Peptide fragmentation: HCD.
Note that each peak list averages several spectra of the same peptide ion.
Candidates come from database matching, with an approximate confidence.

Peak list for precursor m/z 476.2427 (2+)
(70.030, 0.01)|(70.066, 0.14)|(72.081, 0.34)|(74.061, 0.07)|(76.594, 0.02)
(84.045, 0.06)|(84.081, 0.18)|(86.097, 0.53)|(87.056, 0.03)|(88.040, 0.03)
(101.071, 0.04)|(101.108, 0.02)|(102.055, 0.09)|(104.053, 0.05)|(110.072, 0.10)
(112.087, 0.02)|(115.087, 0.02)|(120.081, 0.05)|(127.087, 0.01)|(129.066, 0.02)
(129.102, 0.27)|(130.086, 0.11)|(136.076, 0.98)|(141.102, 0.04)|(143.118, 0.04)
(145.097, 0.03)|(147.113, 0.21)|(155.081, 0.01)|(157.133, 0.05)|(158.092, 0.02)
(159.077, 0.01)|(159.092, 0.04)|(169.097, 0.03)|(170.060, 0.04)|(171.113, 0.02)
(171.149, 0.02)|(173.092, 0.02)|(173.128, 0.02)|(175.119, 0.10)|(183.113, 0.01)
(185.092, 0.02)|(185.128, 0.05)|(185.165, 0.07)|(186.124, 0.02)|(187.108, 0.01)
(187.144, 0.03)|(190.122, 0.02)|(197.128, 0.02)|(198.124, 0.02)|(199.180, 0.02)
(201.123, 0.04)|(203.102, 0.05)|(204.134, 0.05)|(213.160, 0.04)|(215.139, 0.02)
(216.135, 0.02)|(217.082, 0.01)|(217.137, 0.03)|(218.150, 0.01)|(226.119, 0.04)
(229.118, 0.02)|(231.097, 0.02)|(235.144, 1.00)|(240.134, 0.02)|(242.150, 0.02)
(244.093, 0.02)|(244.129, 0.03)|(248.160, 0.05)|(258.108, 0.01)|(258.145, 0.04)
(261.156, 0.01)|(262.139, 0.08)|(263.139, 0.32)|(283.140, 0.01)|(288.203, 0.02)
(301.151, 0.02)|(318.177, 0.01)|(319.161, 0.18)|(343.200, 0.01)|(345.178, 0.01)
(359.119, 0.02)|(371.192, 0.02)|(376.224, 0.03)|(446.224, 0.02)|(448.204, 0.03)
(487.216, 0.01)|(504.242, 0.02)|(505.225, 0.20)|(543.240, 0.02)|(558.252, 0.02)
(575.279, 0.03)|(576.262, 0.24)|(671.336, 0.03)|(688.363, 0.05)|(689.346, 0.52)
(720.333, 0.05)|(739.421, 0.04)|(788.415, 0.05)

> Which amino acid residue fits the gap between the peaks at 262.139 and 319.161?
The gap amounts to 57.022; the matching residue is glycine (G) at residue mass 57.021.

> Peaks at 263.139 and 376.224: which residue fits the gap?
Gap of 113.085 observed, consistent with residue mass 113.084 for leucine or isoleucine (L/I).

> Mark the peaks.
147.11 [y1 +K]; 262.14 [y2 +N(deam)]; 319.16 [y3 +G]; 448.20 [y4 +E]; 505.23 [y5 +G]; 576.26 [y6 +A]; 689.35 [y7 +L]; 345.18 [y7 2+]; 788.42 [y8 +V]; 263.14 [b2 +YV]; 376.22 [b3 +L]; 129.10 [y1-H2O]; 130.09 [y1-NH3]; 244.13 [y2-H2O]; 301.15 [y3-H2O]; 487.22 [y5-H2O]; 558.25 [y6-H2O]; 671.34 [y7-H2O]; 235.14 [a2]; 101.07 [int(AG-CO)]; 129.07 [int(AG)]; 157.13 [int(LA-CO)]; 185.13 [int(LA)]; 185.17 [int(VL-CO)]; 213.16 [int(VL)]; 242.15 [int(LAG)]; 244.09 [int(GEG)]; 258.11 [int(AGE)]; 359.12 [int(GEGN(deam))]; 371.19 [int(LAGE)]; 72.08 [imm V]; 84.05 [imm E-H2O]; 84.08 [imm K-NH3]; 86.10 [imm L/I]; 101.11 [imm K]; 102.06 [imm E]; 136.08 [imm Y]

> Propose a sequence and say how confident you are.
{"YVLAGEGN(deam)K": "99%"}

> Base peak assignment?
m/z 235.144 is due to a2, that is, the first 2 residues (YV), charge 1+, minus CO.

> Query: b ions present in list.
b2 and b3.

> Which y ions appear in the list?
y1, y2, y3, y4, y5, y6, y7 and y8.